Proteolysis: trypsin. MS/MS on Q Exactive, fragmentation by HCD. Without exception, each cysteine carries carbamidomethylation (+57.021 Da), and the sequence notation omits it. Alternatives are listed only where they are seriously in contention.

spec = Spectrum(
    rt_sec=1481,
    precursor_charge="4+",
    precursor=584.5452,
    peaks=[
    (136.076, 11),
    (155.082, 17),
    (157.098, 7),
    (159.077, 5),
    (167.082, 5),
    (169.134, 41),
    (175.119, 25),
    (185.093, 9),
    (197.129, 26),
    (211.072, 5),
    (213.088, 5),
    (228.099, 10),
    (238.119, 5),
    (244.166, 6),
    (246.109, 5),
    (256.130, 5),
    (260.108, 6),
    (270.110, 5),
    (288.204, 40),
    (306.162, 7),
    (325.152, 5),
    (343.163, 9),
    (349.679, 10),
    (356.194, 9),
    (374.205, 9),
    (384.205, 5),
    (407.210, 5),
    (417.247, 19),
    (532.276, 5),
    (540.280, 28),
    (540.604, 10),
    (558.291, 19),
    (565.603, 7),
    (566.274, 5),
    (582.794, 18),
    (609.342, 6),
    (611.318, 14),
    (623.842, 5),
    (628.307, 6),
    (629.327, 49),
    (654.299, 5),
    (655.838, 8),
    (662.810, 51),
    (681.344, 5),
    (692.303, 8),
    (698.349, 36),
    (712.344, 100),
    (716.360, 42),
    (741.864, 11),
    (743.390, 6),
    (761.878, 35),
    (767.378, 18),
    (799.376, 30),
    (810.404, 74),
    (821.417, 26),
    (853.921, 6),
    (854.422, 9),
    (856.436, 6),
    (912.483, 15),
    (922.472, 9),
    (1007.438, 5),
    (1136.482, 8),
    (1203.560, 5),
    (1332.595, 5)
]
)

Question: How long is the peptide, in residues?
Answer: Peptide length = 21 residues.

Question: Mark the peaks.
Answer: 712.344 [y(11)^2+], 810.404 [y(13)^2+], 662.810 [y(10)^2+], 629.327 [b(7)], 716.360 [b(8)], 169.134 [int(PV-CO)], 288.204 [y(2)], 698.349 [b(8)-H2O], 761.878 [y(12)^2+], 540.280 [b(6)-H2O], 197.129 [int(PV)], 175.119 [y(1)], 417.247 [y(3)], 558.291 [b(6)], 582.794 [y(9)^2+], 767.378 [b(15)^2+], 912.483 [b(10)], 611.318 [b(7)-H2O], 136.076 [Y immonium], 228.099 [int(SAS-H2O)], 540.604 [y(13)^3+], 349.679 [b(8)-H2O^2+], 185.093 [int(SP)], 343.163 [int(SASP)], 374.205 [b(4)], 356.194 [b(4)-H2O], 854.422 [y(14)^2+ M+1], 157.098 [int(SP-CO)], 306.162 [b(7)-H2O^2+], 260.108 [int(VC)], 853.921 [y(14)^2+], 856.436 [y(7)-NH3], 256.130 [int(ASP)], 246.109 [int(SAS)], 238.119 [int(ASP-H2O)], 532.276 [y(4)], 167.082 [int(SP-H2O)], 159.077 [int(SA)], 407.210 [b(9)^2+], 654.299 [y(10)-NH3^2+]

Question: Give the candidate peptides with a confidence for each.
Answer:
  KSASPSASPVVCYQANRDELR: 0.99

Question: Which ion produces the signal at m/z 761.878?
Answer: It is y(12)^2+ at m/z 761.878: the last 12 residues (VVCYQANRDELR), charge 2+.

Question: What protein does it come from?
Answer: Follistatin-related protein 1 (Fstl1, Q62356), residues 100 to 120.